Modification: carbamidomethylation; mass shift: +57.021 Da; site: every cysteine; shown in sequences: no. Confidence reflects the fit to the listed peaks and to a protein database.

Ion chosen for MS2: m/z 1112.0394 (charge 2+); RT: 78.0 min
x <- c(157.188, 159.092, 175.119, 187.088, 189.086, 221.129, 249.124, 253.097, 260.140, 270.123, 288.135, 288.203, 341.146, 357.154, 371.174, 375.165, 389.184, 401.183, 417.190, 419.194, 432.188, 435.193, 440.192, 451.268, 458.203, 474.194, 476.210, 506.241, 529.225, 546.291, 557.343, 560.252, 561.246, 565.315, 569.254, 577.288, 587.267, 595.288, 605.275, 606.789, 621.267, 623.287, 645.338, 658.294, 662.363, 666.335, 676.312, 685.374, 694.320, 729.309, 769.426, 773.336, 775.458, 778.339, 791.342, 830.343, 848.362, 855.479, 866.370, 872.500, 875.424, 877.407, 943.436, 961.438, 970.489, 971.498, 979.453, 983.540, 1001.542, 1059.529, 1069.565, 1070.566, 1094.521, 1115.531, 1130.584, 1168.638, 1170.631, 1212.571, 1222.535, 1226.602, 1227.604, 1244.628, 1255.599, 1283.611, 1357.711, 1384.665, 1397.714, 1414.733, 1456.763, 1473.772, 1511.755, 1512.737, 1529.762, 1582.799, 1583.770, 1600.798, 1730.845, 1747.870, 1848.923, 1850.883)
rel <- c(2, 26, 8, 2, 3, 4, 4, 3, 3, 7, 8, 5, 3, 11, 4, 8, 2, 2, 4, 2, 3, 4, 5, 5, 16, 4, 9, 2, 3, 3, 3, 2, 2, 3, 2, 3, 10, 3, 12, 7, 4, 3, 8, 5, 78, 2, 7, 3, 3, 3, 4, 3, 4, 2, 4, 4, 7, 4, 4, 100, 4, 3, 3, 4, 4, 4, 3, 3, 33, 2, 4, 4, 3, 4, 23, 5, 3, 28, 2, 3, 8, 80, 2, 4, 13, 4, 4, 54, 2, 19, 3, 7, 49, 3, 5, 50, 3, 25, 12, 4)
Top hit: STWTFADGINEEPLPNYIR (confident, 99%)
PTMs: none
Chemical formula: C101H147N25O32
Calculated monoisotopic mass: 2222.0644 Da
Cleavages seen: 16 of 18
Protein: TonB-dependent siderophore receptor (PBR_0438, D8DUF8)
Protein's organism: Segatella baroniae
Neutral mass: 2222.064 Da
Order not shown by the fragments: S1-T2, P13-L14
What each peak is:
175.12	y1+
288.20	y2+
451.27	y3+
565.32	y4+
662.36	y5+
872.50	y7+
1001.54	y8+
1130.58	y9+
1244.63	y10+
1357.71	y11+
1414.73	y12+
1529.76	y13+
1600.80	y14+
1747.87	y15+
1848.92	y16+
189.09	b2+
375.17	b3+
476.21	b4+
623.29	b5+
694.32	b6+
866.37	b8+
979.45	b9+
1222.54	b11+
645.34	y5-NH3+
855.48	y7-NH3+
983.54	y8-H2O+
1227.60	y10-NH3+
1397.71	y12-NH3+
1511.76	y13-H2O+
1512.74	y13-NH3+
1582.80	y14-H2O+
1583.77	y14-NH3+
1730.85	y15-NH3+
1059.53	y18-H2O++
357.15	b3-H2O+
458.20	b4-H2O+
605.28	b5-H2O+
676.31	b6-H2O+
791.34	b7-H2O+
848.36	b8-H2O+
961.44	b9-H2O+
595.29	a5+
221.13	TF-CO internal
249.12	TF internal
260.14	TW-CO internal
270.12	TW-H2O internal
288.14	TW internal
371.17	TWT-H2O internal
389.18	TWT internal
506.24	WTFA internal
159.09	imm(W)

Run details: The sample was prepared from Segatella baroniae B14. Sample conditions: strain: B14; material: cells; medium: M2-B. enzyme=trypsin. For these measurements the instrument was Q Exactive HF and fragmentation was done by HCD.